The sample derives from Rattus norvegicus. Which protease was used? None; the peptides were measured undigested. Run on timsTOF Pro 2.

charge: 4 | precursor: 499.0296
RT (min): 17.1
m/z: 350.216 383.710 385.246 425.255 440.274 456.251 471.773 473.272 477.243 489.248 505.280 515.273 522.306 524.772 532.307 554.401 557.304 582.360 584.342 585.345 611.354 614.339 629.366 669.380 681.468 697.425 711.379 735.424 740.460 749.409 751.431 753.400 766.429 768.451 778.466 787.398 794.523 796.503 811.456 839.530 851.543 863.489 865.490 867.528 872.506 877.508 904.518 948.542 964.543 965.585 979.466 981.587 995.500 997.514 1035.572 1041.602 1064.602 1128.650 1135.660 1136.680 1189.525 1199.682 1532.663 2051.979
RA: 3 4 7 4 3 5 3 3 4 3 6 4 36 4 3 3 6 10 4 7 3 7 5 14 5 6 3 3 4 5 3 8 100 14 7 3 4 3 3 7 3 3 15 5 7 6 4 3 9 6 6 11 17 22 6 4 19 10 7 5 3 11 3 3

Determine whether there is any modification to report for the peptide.
Yes. Modification entry: oxidation on M10.

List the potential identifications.
ADLRKLAVNM(ox)VPFPRLH (confidence 99%)

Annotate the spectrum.
y6++ (383.71), y3 (425.26), b4 (456.25), y4-NH3 (505.28), y4 (522.31), b5 (584.34), internal-PFPRL (611.35), b11++ (614.34), y5 (669.38), b6 (697.43), a7 (740.46), y6-NH3 (749.41), b7-NH3 (751.43), y6 (766.43), b7 (768.45), a8 (839.53), y7 (865.49), b8 (867.53), b9-NH3 (964.54), y8-NH3 (995.50), b10-CH4SO (1064.60)

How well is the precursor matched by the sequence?
Error -9.9 ppm vs. calculated m/z 499.0346.